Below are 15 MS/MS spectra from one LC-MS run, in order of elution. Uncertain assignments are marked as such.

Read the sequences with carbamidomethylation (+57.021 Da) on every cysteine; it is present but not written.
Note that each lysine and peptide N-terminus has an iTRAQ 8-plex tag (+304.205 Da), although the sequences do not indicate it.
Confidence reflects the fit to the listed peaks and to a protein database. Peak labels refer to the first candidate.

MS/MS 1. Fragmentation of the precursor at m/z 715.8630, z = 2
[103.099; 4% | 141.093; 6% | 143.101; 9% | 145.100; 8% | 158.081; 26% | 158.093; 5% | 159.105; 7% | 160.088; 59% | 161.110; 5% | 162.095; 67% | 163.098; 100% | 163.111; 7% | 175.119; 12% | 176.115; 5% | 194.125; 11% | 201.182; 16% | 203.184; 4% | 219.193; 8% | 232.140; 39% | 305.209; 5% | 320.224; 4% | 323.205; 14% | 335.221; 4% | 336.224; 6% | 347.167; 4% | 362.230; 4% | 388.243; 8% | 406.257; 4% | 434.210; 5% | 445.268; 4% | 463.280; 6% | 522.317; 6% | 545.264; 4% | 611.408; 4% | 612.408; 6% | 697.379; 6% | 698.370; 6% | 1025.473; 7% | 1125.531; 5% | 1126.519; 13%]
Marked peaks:
  175.119 y1+
  232.140 y2+
  347.167 y3+
  406.257 b1+
  158.093 y1-NH3+
Match: TFRQCSN(+0.98)GR
Match confidence: low

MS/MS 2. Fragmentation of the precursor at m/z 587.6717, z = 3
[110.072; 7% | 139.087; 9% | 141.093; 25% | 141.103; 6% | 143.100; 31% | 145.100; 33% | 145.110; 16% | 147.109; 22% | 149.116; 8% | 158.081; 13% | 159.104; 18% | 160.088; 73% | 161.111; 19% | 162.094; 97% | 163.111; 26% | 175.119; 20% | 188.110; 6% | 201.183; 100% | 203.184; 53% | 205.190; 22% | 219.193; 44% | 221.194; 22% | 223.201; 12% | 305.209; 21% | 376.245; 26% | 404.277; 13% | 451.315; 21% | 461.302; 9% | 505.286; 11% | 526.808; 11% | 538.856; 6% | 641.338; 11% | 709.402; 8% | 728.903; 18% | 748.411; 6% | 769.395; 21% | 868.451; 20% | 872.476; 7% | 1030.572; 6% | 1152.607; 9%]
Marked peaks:
  451.315 y1+
  709.402 y3+
  376.245 b1+
  505.286 b2+
  526.808 b4++
  305.209 intact tag
Match: AQ(+0.98)KDEEK
Match confidence: low

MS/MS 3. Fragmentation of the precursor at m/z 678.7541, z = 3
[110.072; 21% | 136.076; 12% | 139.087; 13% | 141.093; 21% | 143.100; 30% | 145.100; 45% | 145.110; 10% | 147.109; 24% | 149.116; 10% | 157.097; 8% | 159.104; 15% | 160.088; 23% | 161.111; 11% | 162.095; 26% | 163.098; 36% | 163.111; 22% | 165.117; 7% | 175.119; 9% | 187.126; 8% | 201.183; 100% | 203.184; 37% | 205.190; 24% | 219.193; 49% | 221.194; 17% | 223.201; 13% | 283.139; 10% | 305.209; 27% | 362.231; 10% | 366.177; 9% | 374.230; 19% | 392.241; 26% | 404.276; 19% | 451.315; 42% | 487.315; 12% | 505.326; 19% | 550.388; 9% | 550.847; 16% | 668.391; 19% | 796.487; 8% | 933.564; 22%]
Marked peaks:
  451.315 y1+
  550.388 y2+
  933.564 y6+
  392.241 b1+
  505.326 b2+
  668.391 b3+
  550.847 b4++
  487.315 b2-H2O+
  283.139 int. PGQ
  136.076 imm Y
  305.209 intact tag
Match: SIYKPGQTVK at M+1
Match confidence: very high

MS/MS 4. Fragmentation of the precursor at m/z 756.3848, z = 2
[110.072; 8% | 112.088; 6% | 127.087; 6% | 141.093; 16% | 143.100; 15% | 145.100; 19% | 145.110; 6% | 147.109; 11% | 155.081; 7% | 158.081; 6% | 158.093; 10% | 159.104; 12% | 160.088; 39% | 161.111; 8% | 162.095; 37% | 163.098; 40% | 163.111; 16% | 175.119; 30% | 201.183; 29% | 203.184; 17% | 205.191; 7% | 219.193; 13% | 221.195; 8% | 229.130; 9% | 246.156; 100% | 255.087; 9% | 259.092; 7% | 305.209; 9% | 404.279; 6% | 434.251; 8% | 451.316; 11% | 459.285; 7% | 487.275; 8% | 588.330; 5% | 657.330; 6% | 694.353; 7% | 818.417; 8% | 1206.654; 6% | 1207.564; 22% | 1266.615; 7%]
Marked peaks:
  175.119 y1+
  246.156 y2+
  694.353 y6+
  434.251 b1+
  818.417 b5+
  1266.615 b9+
  158.093 y1-NH3+
  229.130 y2-NH3+
  487.275 b2-H2O+
  588.330 b3-H2O+
  112.088 imm R-NH3
Match: EATTE(-18.01)FSVDAR
Match confidence: very low
Competing matches: E(-18.01)ATTEFSVDAR (very low); EAT(-18.01)TEFSVDAR (very low); EATT(-18.01)EFSVDAR (very low)
The peaks do not settle the modification site.

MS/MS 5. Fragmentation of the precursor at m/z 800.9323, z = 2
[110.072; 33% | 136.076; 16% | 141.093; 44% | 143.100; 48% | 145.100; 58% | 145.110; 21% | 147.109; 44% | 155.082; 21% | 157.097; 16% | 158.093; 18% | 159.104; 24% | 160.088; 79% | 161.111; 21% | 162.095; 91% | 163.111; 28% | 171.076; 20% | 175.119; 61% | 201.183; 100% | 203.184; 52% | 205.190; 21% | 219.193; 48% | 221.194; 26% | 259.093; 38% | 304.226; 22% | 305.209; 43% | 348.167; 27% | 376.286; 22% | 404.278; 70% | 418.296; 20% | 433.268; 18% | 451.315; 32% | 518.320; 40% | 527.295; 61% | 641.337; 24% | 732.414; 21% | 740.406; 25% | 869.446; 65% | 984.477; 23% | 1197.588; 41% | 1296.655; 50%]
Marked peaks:
  175.119 y1+
  527.295 y5+
  641.337 y7+
  740.406 y8+
  869.446 y9+
  984.477 y10+
  1197.588 y12+
  404.278 b1+
  518.320 b2+
  732.414 b4+
  158.093 y1-NH3+
  376.286 a1+
Match: VNVDEVGGE(-18.01)ALGR
Match confidence: moderate

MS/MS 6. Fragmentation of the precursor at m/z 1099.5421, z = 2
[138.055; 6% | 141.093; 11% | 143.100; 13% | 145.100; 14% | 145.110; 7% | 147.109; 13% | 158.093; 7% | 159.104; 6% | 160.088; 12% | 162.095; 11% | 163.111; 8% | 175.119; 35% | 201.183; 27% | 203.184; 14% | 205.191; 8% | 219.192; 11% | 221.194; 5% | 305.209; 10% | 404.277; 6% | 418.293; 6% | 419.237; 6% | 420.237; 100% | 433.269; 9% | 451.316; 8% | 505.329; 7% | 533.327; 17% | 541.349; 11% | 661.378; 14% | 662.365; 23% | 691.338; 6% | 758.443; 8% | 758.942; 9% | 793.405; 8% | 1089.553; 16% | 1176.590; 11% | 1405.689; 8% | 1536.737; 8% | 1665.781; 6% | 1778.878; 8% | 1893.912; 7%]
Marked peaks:
  175.119 y1+
  691.338 y7+
  1089.553 y11+
  1176.590 y12+
  1405.689 y14+
  1536.737 y15+
  1665.781 y16+
  1778.878 y17+
  420.237 b1+
  533.327 b2+
  662.365 b3+
  793.405 b4+
  158.093 y1-NH3+
  505.329 a2+
Match: DIQ(+0.98)MTQSPSTLSASVGDR
Match confidence: high

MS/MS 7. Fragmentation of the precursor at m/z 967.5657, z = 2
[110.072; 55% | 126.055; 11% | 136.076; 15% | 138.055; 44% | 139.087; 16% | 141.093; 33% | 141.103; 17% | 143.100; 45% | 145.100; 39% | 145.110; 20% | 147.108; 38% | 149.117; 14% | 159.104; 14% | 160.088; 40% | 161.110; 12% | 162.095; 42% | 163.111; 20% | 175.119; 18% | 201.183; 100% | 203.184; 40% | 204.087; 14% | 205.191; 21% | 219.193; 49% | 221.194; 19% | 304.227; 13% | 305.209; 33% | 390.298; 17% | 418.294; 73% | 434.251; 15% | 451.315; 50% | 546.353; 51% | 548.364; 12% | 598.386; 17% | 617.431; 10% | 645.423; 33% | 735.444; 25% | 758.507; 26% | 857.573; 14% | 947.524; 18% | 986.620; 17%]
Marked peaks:
  451.315 y1+
  598.386 y2+
  735.444 y3+
  947.524 y5+
  418.294 b1+
  546.353 b2+
  645.423 b3+
  758.507 b4+
  857.573 b5+
  986.620 b6+
  390.298 a1+
  617.431 a3+
  110.072 imm H
Match: IQVLVEPDHFK at M+1
Match confidence: very high

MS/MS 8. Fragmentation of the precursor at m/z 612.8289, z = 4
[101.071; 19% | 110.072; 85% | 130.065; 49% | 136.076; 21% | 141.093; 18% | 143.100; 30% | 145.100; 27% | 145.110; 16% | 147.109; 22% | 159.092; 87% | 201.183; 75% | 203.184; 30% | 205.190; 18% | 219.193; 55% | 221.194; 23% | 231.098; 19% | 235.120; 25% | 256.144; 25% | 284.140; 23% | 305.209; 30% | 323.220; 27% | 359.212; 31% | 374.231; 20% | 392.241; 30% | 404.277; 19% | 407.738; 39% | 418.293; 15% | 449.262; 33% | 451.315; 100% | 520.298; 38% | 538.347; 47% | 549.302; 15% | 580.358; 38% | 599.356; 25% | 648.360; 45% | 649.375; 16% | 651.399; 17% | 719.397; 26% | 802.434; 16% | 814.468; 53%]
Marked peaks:
  451.315 y1+
  580.358 y2+
  359.212 y3++
  814.468 y4+
  407.738 y4++
  549.302 y6++
  392.241 b1+
  449.262 b2+
  520.298 b3+
  648.360 b4+
  719.397 b5+
  802.434 b6-H2O+
  231.098 int. TE
  235.120 int. PH
  256.144 int. PW-CO
  284.140 int. PW
  101.071 imm Q
  110.072 imm H
  159.092 imm W
  305.209 intact tag
Match: SGAQATWTELPWPHEK at M+2
Match confidence: very high

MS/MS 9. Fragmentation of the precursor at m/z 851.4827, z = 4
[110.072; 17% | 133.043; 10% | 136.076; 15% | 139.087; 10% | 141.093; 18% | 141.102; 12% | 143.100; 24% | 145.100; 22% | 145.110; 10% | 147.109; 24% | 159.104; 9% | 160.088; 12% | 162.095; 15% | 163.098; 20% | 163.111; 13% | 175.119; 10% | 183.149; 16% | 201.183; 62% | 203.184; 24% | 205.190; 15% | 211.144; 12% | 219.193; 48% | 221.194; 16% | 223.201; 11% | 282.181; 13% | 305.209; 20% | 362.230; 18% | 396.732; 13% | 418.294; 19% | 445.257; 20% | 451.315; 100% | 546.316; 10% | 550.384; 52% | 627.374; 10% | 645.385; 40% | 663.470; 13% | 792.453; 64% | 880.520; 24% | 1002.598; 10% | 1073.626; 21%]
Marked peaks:
  451.315 y1+
  550.384 y2+
  663.470 y3+
  880.520 y5+
  362.230 b1+
  546.316 b3+
  645.385 b4+
  792.453 b5+
  1002.598 b7+
  1073.626 b8+
  627.374 b4-H2O+
  183.149 int. PL-CO
  211.144 int. PL
  282.181 int. PLA
  133.043 imm C(cam)
  305.209 intact tag
Match: GPSVFPLAPSSKSTSGGTAALGCLVK at M+1
Match confidence: high

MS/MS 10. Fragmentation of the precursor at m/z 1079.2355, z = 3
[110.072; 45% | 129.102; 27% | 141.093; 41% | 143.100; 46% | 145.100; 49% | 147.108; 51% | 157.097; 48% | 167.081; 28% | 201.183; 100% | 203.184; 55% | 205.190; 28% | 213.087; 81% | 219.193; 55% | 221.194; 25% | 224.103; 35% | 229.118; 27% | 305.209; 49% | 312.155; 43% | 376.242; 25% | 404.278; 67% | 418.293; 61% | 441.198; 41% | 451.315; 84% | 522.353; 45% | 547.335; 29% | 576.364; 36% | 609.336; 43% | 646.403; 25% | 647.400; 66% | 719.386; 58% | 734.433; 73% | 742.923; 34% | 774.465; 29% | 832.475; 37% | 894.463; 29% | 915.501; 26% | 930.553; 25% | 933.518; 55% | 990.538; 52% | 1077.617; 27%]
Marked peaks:
  451.315 y1+
  522.353 y2+
  734.433 y4+
  894.463 y5+
  418.293 b1+
  547.335 b2+
  719.386 b4+
  832.475 b5+
  933.518 b6+
  990.538 b7+
  915.501 b6-H2O+
  576.364 a3+
  312.155 int. VPD
  441.198 int. EVPD
Match: LEGDLTGPSVGVEVPDVELECPDAK at M+2
Match confidence: high

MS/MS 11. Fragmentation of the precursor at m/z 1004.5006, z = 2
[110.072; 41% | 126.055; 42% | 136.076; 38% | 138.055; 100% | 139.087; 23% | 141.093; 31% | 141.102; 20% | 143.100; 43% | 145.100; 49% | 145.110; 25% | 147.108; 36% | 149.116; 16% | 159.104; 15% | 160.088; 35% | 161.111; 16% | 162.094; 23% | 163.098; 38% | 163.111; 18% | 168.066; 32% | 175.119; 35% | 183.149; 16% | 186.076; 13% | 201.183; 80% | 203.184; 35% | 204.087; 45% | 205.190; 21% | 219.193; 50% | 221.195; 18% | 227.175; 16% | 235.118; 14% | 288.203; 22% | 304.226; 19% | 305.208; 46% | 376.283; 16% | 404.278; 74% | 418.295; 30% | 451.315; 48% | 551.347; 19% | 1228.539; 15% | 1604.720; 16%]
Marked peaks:
  175.119 y1+
  288.203 y2+
  1228.539 y9+
  404.278 b1+
  551.347 b2+
  376.283 a1+
  136.076 imm Y
Match: VFLDCCNYITELR at M+1
Match confidence: moderate

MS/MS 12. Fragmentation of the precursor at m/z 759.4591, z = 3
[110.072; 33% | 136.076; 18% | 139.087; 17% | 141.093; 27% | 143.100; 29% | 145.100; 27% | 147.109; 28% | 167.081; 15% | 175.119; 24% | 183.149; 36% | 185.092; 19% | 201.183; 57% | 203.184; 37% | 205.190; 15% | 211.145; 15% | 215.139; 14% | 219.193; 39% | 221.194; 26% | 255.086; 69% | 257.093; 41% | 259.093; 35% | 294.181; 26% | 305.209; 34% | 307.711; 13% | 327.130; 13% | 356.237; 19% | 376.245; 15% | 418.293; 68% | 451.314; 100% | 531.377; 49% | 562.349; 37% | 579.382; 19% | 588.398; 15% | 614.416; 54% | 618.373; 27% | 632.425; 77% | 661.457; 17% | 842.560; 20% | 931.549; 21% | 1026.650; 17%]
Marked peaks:
  451.314 y1+
  579.382 y2+
  931.549 y5+
  418.293 b1+
  531.377 b2+
  632.425 b3+
  842.560 b5+
  562.349 y2-NH3+
  614.416 b3-H2O+
  1026.650 b7-H2O+
  327.130 int. SE(-18.01)Q
  305.209 intact tag
Match: LLTPITTLTSE(-18.01)QIQK
Match confidence: low
Competing matches: LLTPIT(-18.01)TLTSEQIQK (very low); LLTPITT(-18.01)LTSEQIQK (very low); LLTPITTLT(-18.01)SEQIQK (very low)
The peaks do not settle the modification site.

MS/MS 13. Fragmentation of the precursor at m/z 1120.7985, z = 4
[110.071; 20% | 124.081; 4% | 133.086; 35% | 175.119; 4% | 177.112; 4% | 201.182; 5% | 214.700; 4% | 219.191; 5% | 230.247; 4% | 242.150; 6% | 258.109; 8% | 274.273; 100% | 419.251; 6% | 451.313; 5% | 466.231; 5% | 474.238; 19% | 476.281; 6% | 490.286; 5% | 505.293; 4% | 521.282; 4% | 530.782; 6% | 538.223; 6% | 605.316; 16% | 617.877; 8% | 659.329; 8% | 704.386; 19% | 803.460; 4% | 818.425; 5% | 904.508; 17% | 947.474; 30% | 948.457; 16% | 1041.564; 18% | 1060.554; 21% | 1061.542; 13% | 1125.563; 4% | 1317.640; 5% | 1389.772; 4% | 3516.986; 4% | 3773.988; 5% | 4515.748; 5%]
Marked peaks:
  175.119 y1+
  476.281 y4+
  803.460 y7+
  904.508 y8+
  1041.564 y9+
  521.282 y9++
  419.251 b1+
  490.286 b2+
  605.316 b3+
  704.386 b4+
  818.425 b5+
  947.474 b6+
  1060.554 b7+
  1317.640 b9+
  538.223 int. PDSTH
  110.071 imm H
Match: NADVNELQEIASEPDSTHVYNVAEFDLMHTVVESLTR at M+3
Match confidence: moderate
Competing matches: NADVNELQEIASEPDSTHVYN(+0.98)VAEFDLMHTVVESLTR at M+2 (very low)
Deamidation and a 13C precursor both add about 1 Da.

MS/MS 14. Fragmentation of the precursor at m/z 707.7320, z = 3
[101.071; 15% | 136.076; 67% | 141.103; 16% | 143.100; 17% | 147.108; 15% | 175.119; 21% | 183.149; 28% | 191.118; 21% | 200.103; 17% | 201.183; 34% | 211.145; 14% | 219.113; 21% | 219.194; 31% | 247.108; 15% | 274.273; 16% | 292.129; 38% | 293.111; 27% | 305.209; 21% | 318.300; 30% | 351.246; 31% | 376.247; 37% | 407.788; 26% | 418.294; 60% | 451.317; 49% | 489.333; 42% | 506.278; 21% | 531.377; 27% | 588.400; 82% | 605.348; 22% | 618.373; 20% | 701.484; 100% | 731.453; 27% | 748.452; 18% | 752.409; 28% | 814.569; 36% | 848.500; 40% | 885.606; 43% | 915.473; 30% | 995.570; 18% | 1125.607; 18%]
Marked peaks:
  175.119 y1+
  506.278 y4+
  605.348 y5+
  752.409 y6+
  915.473 y7+
  1125.607 y9+
  418.294 b1+
  531.377 b2+
  848.500 b5+
  995.570 b6+
  136.076 imm Y
  305.209 intact tag
Match: IITTDFPLYFVIMSR at M+1
Match confidence: very high

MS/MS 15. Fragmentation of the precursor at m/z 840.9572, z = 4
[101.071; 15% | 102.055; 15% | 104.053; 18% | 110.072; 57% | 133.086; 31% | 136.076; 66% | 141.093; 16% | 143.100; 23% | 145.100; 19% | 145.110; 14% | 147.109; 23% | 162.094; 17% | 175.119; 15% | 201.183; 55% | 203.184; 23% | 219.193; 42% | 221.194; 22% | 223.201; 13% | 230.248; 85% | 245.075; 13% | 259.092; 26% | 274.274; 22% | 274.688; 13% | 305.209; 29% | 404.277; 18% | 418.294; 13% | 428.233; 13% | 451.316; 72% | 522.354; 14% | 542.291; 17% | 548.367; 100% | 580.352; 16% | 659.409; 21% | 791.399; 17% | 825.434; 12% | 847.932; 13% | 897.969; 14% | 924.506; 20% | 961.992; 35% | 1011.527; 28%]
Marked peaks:
  451.316 y1+
  548.367 y2+
  274.688 y2++
  404.277 b1+
  791.399 b11++
  847.932 b12++
  961.992 b14++
  1011.527 b15++
  101.071 imm Q
  102.055 imm E
  110.072 imm H
  136.076 imm Y
  305.209 intact tag
Match: VQYTAYEEGVHLVEVLYDEVAVPK at M+2
Match confidence: high

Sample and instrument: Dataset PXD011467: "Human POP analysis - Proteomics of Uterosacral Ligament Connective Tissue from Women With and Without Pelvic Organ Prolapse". The sample material stems from Homo sapiens. Proteolytic enzyme: trypsin. Measured on Q Exactive.